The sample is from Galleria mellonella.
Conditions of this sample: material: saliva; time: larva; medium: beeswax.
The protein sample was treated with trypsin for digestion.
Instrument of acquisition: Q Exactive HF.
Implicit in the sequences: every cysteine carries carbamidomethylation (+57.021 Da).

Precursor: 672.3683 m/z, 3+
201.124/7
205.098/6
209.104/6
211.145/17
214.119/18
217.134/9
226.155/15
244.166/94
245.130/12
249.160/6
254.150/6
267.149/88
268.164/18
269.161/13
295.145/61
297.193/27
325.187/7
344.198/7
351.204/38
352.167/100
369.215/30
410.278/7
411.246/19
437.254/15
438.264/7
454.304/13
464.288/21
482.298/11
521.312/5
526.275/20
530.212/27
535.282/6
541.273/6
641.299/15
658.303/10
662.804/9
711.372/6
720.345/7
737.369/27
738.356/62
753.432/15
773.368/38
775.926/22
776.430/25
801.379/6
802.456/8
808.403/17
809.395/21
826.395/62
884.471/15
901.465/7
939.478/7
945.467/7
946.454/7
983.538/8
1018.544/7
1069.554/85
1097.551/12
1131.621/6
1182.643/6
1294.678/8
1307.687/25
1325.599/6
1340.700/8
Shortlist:
1. FFGLPLGTIPAKPSTEDPK (prob. 99%)
Mods: none | Elemental formula: C95H147N21O27 | Precursor error: +2.7 ppm | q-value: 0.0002 | Species: Galleria mellonella | Measured neutral mass: 2014.083 Da | Residues the ladder does not order: P5-L6, G7-T8, P10-A11, P13-D17, P18-K19
Labelled peaks: 244.166 y2; 773.368 y7; 901.465 y8; 1069.554 y10; 535.282 y10^2; 1182.643 y11; 1340.700 y13; 775.926 y15^2; 295.145 b2; 352.167 b3; 226.155 y2-18; 658.303 y6-18; 526.275 y10-18^2; 267.149 a2; 205.098 internal FG; 211.145 internal LP; 268.164 internal GLP; 297.193 internal PAK; 369.215 internal PLGT; 410.278 internal IPAK; 482.298 internal PLGTI; 530.212 internal PSTED; 776.430 y15^2+i